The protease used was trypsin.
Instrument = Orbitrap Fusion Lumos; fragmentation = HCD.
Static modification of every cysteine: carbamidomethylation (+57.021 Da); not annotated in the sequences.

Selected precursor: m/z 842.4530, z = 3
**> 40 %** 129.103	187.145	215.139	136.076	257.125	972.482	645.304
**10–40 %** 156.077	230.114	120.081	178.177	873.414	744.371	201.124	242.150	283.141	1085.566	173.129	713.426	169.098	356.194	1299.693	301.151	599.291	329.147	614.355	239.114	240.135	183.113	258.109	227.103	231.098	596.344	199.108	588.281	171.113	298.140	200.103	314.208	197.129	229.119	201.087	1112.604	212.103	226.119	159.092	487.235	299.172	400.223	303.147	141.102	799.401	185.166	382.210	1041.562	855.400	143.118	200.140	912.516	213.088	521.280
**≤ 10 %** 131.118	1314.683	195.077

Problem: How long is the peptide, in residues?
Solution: Peptide length = 24 residues.

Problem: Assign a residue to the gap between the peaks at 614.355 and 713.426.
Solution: Subtraction gives 99.071, which matches the residue mass of valine (V) (99.068).

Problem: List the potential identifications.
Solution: TLVNSVVAQEAVTQIVEVGTMVTH - high, 99%

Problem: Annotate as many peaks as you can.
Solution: 143.118 [int(VA-CO)] | 156.077 [y1] | 171.113 [int(VA)] | 173.129 [int(VT-CO)] | 183.113 [int(VT-H2O)] | 187.145 [a2] | 197.129 [b2-H2O] | 200.103 [int(AQ)] | 201.087 [int(EA)] | 201.124 [int(VT)] | 212.103 [int(TQ-H2O)] | 215.139 [b2] | 229.119 [int(VE)] | 230.114 [int(TQ)] | 239.114 [y2-H2O] | 242.150 [int(QI)] | 257.125 [y2] | 258.109 [int(QE)] | 283.141 [int(VNS-H2O)] | 299.172 [int(VAQ)] | 301.151 [int(VNS)] | 314.208 [b3] | 329.147 [int(AQE)] | 356.194 [y3] | 400.223 [int(VNSV)] | 487.235 [y4] | 588.281 [y5] | 596.344 [b6-H2O] | 614.355 [b6] | 645.304 [y6] | 713.426 [b7] | 744.371 [y7] | 855.400 [y8-H2O] | 873.414 [y8] | 912.516 [b9] | 972.482 [y9] | 1041.562 [b10] | 1085.566 [y10] | 1112.604 [b11] | 1314.683 [y12]

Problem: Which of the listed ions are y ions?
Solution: y1, y2, y3, y4, y5, y6, y7, y8, y9, y10 and y12.

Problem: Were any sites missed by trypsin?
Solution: There are none.